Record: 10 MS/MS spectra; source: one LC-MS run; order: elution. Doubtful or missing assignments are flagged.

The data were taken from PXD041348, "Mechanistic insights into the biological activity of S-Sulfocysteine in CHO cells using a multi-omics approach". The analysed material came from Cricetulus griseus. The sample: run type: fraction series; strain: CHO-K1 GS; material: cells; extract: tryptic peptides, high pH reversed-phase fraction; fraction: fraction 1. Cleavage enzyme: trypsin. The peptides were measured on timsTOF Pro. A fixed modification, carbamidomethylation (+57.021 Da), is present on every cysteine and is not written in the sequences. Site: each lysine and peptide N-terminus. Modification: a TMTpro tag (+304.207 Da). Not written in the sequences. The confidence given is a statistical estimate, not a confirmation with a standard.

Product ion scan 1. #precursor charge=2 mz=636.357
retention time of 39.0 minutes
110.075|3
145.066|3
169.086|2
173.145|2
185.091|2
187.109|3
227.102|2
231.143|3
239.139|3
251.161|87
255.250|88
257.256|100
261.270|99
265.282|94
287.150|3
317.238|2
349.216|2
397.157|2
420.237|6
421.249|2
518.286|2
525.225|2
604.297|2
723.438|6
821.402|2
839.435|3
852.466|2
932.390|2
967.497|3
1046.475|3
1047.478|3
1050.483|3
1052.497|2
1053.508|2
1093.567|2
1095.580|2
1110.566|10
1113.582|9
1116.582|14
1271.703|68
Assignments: y5 (723.438) | y6 (852.466) | b1 (420.237) | b6 (821.402) | precursor (1271.703)
Sequence: DEGGTGK (probable)
Bond coverage: 3 of 6
Precursor neutral mass: 1270.699 Da

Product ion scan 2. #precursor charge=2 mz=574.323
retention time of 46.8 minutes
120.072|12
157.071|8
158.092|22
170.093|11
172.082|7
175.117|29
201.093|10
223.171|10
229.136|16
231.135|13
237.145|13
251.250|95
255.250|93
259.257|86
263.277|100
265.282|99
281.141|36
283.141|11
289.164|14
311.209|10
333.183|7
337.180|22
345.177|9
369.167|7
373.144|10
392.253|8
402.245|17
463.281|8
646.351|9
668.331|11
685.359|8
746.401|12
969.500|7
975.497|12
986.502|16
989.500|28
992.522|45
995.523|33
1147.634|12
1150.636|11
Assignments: y1 (175.117) | y2 (289.164) | y3 (402.245) | y6 (685.359) | b1 (392.253) | b2 (463.281) | b5 (746.401) | y1-17 (158.092) | y6-17 (668.331) | precursor (1147.634)
Sequence: SAPADLNR (probable)
Bond coverage: 5 of 7
Precursor neutral mass: 1146.631 Da

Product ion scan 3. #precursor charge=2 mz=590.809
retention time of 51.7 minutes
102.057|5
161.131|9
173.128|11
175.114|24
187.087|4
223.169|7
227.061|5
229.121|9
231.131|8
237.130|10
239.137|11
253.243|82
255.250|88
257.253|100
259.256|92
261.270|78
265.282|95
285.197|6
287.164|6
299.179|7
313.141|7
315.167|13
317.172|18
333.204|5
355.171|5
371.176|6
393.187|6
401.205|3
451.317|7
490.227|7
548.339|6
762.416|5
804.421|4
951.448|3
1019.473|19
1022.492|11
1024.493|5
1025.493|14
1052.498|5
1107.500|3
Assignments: y4 (490.227)
Sequence: SLADAEDR (uncertain)
Precursor neutral mass: 1179.603 Da

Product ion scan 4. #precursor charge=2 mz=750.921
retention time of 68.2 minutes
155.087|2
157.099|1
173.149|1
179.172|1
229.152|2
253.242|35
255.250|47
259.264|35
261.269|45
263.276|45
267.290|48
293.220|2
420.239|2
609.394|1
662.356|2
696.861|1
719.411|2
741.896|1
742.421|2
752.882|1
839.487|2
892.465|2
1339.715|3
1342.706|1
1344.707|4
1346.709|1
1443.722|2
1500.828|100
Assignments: y3 (609.394) | y5 (839.487) | b5 (892.465) | precursor-17(2+) (742.421)
Sequence: DLETEGTK (probable)
Bond coverage: 2 of 7
Precursor neutral mass: 1499.827 Da

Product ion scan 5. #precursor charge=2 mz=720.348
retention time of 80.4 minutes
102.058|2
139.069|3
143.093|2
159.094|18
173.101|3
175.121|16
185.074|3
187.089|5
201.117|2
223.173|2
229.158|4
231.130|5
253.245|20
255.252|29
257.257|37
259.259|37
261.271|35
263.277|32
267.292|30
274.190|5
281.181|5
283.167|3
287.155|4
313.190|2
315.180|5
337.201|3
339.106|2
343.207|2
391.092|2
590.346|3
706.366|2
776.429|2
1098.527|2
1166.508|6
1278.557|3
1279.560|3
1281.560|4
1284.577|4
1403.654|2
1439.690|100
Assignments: y1 (175.121) | y2 (274.190) | b3 (590.346) | b4 (776.429) | b7 (1166.508) | precursor (1439.690) | immonium W (159.094)
Sequence: GEVWCDDVR (probable)
Bond coverage: 4 of 8
Precursor neutral mass: 1438.681 Da

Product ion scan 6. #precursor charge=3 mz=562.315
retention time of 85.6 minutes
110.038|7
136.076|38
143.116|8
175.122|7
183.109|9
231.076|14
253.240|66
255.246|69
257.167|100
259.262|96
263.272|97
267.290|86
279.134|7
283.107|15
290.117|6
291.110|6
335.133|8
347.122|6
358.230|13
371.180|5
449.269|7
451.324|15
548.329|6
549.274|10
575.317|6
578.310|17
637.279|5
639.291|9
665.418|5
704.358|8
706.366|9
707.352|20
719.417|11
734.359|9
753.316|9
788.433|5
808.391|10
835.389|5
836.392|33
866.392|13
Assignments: y1 (451.324) | y3 (665.418) | b2 (449.269) | b3 (578.310) | b4 (707.352) | b5 (836.392) | y4-17 (719.417)
Sequence: GSEEELADVK (probable)
Bond coverage: 6 of 9
Precursor neutral mass: 1683.923 Da

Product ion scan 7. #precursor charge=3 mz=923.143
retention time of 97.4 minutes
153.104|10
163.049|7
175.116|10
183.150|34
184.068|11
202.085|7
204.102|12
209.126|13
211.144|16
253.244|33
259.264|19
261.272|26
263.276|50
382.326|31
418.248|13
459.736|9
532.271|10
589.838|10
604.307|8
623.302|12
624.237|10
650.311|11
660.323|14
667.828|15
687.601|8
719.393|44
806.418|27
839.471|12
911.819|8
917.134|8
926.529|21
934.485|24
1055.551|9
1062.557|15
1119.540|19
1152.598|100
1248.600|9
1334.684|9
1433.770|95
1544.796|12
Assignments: y1 (175.116) | y4 (418.248) | y9 (839.471) | y11 (1055.551) | y12 (1152.598) | y15 (1433.770) | b4 (719.393) | b5 (806.418) | b6 (934.485) | b7 (1062.557) | b8 (1119.540) | b13 (1544.796) | precursor-18(3+) (917.134) | internal PL-28 (183.150) | internal PL (211.144)
Sequence: EEGVSQQGSGAPLAPESPGGPISGVR (probable)
Bond coverage: 12 of 25
Precursor neutral mass: 2766.407 Da

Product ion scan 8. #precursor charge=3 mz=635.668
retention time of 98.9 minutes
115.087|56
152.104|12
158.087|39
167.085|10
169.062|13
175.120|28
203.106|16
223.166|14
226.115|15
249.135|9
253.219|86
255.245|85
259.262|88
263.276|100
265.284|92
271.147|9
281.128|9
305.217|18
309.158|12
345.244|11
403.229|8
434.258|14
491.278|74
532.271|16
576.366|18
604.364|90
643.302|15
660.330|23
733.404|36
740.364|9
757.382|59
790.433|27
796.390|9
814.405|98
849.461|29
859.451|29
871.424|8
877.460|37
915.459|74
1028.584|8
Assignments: y1 (175.120) | y3 (403.229) | y4 (532.271) | y5 (660.330) | y6 (757.382) | y7 (814.405) | y8 (915.459) | b1 (434.258) | b2 (491.278) | b3 (604.364) | b4 (733.404) | b5 (790.433) | b6 (877.460) | y5-17 (643.302) | y6-17 (740.364) | y7-18 (796.390) | b6-18 (859.451) | a3 (576.366) | a6 (849.461) | whole tag (305.217)
Sequence: EGLEGSLTGPQELDR (secure)
Bond coverage: 13 of 14
Precursor neutral mass: 1903.982 Da

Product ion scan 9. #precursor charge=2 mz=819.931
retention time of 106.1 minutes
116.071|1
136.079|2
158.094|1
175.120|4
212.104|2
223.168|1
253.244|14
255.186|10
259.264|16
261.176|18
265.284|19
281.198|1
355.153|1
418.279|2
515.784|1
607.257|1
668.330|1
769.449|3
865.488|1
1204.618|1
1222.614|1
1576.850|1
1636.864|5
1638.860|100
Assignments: y1 (175.120) | b8 (1222.614) | y1-17 (158.094) | b8-18 (1204.618) | precursor (1638.860)
Sequence: LSEYPNVDELR (uncertain)
Precursor neutral mass: 1637.847 Da

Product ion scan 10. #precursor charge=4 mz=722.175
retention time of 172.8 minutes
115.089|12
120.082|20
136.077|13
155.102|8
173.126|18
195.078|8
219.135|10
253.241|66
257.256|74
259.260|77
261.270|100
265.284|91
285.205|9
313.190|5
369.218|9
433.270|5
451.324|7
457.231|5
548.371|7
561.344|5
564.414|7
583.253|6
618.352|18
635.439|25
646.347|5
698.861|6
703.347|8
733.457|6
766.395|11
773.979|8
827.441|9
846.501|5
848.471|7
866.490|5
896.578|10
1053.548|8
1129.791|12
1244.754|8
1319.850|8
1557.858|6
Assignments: y1 (451.324) | y2 (564.414) | y3 (635.439) | b2 (433.270) | b4 (618.352)
Sequence: GAANINQDPQVMLAPLISIALK (uncertain)
Precursor neutral mass: 2884.671 Da